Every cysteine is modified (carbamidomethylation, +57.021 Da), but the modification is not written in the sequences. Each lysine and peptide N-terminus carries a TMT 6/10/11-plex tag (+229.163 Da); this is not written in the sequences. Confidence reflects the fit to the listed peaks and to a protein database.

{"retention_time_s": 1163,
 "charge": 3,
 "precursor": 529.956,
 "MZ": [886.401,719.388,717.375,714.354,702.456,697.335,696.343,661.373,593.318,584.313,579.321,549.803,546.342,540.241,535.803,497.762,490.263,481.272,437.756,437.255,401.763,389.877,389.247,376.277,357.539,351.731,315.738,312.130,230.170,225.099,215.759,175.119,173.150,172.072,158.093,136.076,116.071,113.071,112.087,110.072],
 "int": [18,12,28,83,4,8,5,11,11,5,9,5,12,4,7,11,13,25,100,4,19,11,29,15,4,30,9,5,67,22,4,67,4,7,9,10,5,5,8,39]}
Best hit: KDGN[+0.9840]SHSVER
Match probability: 0.99
Modified residues: deamidation on N4 | Cleavages seen: 6 of 9 | Protein match: Pre-B-cell leukemia transcription factor-interacting protein 1 (Pbxip1, Q3TVI8) | Position in protein: 544-553 | Protein's organism: Mus musculus
Ion assignments:
- imm H, 110.072
- imm R-NH3, 112.087
- y1-NH3, 158.093
- y1, 175.119
- internal-SH, 225.099
- cleaved tag, 230.170
- internal-SHS, 312.130
- b2++, 351.731
- b4++, 437.756
- b5++, 481.272
- y4, 490.263
- b6++, 549.803
- b7-H2O++, 584.313
- b7++, 593.318
- y6-H2O, 696.343
- b2, 702.456
- y6, 714.354
- y8, 886.401

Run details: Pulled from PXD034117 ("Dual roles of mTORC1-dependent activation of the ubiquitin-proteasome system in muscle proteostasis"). The sample under study is from Mus musculus. Sample details: material: skeletal muscle. Digestion was done with trypsin. Data were collected on Q Exactive HF.